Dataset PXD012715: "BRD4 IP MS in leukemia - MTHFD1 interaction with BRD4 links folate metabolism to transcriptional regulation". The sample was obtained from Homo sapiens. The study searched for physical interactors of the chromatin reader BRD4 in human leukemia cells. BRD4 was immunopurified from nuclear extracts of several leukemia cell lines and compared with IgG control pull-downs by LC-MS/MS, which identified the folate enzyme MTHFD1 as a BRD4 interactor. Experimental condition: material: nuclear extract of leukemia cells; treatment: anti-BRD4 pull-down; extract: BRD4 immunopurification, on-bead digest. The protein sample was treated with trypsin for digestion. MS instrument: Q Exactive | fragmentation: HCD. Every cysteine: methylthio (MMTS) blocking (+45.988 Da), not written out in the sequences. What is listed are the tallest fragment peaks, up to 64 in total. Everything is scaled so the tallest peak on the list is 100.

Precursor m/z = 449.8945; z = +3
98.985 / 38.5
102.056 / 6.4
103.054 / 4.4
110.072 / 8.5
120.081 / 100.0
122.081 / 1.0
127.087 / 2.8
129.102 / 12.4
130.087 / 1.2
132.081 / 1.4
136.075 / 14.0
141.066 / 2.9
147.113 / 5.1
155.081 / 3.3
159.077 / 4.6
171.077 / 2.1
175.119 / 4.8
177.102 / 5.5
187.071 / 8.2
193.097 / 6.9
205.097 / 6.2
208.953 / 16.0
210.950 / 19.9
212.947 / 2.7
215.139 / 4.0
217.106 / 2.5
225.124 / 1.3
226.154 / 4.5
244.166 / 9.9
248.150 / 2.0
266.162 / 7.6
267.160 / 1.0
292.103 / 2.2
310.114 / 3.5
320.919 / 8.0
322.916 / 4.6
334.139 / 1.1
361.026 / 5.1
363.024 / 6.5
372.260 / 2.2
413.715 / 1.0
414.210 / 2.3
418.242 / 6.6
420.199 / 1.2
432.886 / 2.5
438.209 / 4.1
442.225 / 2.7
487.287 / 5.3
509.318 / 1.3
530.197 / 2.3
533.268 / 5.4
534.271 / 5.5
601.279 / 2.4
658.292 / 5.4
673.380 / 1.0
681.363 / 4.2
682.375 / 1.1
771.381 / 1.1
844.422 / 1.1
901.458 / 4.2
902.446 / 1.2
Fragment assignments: y1 +K at 147.113; y2 +P at 244.166; y3 +K at 372.260; y4 +H at 509.318; y6 +GD at 681.363; y7 +Y at 844.422; y8 +G at 901.458; b2 +FG at 205.097; b3 +E at 334.139; b11++ at 601.279; y1-H2O at 129.102; y1-NH3 at 130.087; y2-H2O at 226.154; y7-H2O++ at 413.715; y7-NH3++ at 414.210; y8-H2O++ at 442.225; a2 at 177.102; int GE-CO at 159.077; int GE at 187.071; int HK at 266.162; int GDH at 310.114; int GDHK at 438.209; immonium E at 102.056; immonium H at 110.072; immonium F at 120.081; immonium Y at 136.075
First choice: FGELGYGDHKPK
Assignment confidence: 99%
PTMs: none
Molecular formula: C62H90N16O18
Calculated mass: 1346.6619 Da
Explained intensity: 55%
From protein: Protein RCC2 (RCC2, Q9P258)
Location: 459-470
Peptide ends: one end was not made by the enzyme